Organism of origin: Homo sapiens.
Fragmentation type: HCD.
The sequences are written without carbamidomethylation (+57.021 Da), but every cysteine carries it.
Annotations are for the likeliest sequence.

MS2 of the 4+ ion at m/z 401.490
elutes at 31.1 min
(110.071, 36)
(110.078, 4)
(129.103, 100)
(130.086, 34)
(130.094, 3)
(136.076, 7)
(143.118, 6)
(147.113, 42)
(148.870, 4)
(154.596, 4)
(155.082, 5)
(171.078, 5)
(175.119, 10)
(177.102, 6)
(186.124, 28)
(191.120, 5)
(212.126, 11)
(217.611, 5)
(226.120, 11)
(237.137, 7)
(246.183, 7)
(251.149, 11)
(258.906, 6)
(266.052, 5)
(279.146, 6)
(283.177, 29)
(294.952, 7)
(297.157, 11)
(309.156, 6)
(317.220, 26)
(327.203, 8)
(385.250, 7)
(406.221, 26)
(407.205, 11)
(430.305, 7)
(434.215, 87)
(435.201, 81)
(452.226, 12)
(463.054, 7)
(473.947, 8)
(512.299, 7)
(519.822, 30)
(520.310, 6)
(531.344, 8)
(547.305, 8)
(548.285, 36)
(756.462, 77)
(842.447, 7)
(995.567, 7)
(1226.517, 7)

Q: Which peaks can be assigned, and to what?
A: 129.103 [y1-H2O] | 434.215 [b4-H2O] | 435.201 [b4-NH3] | 756.462 [y7] | 147.113 [y1] | 548.285 [b5-NH3] | 110.071 [imm H] | 130.086 [y1-NH3] | 519.822 [y10++] | 283.177 [internal-PGK] | 186.124 [internal-GK] | 317.220 [y3] | 452.226 [b4] | 297.157 [b3-H2O] | 251.149 [internal-HL] | 226.120 [internal-PQ] | 547.305 [b5-H2O] | 430.305 [y4] | 237.137 [internal-VH] | 246.183 [y2] | 217.611 [b4-H2O++] | 155.082 [internal-PG]

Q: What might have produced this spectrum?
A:
#1 QSVHLPGKPQTLAVK (confidence 0.99)